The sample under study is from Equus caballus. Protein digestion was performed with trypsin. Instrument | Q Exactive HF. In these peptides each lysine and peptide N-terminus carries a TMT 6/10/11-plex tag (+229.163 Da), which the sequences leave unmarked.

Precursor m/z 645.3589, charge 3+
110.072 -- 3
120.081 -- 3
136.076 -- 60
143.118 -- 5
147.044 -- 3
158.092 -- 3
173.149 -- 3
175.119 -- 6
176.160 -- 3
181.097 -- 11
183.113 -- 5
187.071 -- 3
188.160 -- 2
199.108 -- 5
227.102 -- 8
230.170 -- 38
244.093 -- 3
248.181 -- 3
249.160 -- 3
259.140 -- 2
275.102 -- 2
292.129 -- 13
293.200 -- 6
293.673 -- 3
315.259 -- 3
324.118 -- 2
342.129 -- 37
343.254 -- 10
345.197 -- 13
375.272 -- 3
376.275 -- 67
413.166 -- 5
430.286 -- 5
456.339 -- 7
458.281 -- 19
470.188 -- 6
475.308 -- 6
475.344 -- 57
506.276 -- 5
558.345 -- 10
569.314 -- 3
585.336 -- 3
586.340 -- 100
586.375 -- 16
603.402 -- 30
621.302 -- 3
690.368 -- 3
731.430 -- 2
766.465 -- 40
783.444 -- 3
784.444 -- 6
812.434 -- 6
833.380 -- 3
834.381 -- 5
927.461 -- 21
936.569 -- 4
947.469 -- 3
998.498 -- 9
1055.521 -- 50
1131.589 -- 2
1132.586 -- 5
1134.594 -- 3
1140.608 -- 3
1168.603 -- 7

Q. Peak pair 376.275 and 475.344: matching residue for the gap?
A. A difference of 99.069 is observed; it matches valine (V), residue mass 99.068.

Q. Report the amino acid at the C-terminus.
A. It is lysine (K).

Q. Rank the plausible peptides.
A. {"DLQPEDAGIYQVK": "confident"}

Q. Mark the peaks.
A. 376.275 y1 | 475.344 y2 | 603.402 y3 | 766.465 y4 | 936.569 y6 | 345.197 b1 | 458.281 b2 | 586.340 b3 | 812.434 b5 | 927.461 b6 | 998.498 b7 | 1055.521 b8 | 1168.603 b9 | 586.375 y3-17 | 569.314 b3-17 | 430.286 a2 | 558.345 a3 | 784.444 a5 | 1140.608 a9 | 187.071 DA internal | 199.108 PE-28 internal | 227.102 PE internal | 244.093 DAG internal | 292.129 YQ internal | 324.118 PED-18 internal | 342.129 PED internal | 413.166 PEDA internal | 470.188 QPED internal | 136.076 immonium Y | 230.170 whole tag
Another precursor seems to contribute: LIPDDVMTR [z=2] - 175.119 y1 | 456.339 b2 | 506.276 y4 | 621.302 y5 | 783.444 b5 | 833.380 y7